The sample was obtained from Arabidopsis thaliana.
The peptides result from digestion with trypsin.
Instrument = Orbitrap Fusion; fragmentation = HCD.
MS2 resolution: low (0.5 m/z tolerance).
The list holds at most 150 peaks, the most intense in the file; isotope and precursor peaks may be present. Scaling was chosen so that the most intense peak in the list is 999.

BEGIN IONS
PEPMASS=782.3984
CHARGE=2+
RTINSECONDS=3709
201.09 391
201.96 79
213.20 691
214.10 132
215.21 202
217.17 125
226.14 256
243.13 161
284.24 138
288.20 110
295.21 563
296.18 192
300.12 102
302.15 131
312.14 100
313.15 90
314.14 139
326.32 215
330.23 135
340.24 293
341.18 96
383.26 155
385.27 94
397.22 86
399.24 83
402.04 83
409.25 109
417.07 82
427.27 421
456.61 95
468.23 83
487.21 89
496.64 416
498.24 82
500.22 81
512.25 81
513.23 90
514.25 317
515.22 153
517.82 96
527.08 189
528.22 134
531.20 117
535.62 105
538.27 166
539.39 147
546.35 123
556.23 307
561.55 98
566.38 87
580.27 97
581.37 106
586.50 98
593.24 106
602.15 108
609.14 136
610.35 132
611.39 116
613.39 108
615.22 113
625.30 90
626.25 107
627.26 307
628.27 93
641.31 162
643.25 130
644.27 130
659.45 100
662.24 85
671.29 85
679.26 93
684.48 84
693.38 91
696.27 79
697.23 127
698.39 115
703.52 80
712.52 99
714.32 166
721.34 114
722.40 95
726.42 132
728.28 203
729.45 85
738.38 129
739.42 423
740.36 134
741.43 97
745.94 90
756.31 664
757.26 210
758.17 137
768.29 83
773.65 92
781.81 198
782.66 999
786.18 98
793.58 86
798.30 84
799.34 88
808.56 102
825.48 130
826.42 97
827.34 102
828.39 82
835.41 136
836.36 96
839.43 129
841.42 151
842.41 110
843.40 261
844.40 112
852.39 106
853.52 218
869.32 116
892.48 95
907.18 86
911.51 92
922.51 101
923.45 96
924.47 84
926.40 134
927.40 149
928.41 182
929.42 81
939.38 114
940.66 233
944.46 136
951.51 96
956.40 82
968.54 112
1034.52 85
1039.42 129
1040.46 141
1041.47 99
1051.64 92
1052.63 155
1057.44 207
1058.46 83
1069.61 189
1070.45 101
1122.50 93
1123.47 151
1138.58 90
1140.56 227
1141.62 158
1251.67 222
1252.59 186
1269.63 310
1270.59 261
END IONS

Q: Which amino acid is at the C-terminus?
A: Tyrosine [Y].

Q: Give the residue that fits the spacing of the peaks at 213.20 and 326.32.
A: Gap of 113.12 observed, consistent with residue mass 113.08 for leucine or isoleucine (L/I).

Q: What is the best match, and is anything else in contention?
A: LVLTSPQNSEAEIY (0.99)

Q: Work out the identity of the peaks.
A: {"295.21": "y2", "213.20": "b2", "326.32": "b3", "427.27": "b4", "514.25": "b5", "611.39": "b6", "739.42": "b7", "853.52": "b8", "940.66": "b9", "1069.61": "b10", "1140.56": "b11", "1269.63": "b12", "409.25": "b4-H2O", "922.51": "b9-H2O", "1251.67": "b12-H2O", "773.65": "precursor-H2O++", "740.36": "b7 M+1", "1070.45": "b10 M+1", "1141.62": "b11 M+1", "1270.59": "b12 M+1"}

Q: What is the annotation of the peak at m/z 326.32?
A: m/z 326.32 is b3: the first 3 residues (LVL), charge 1+.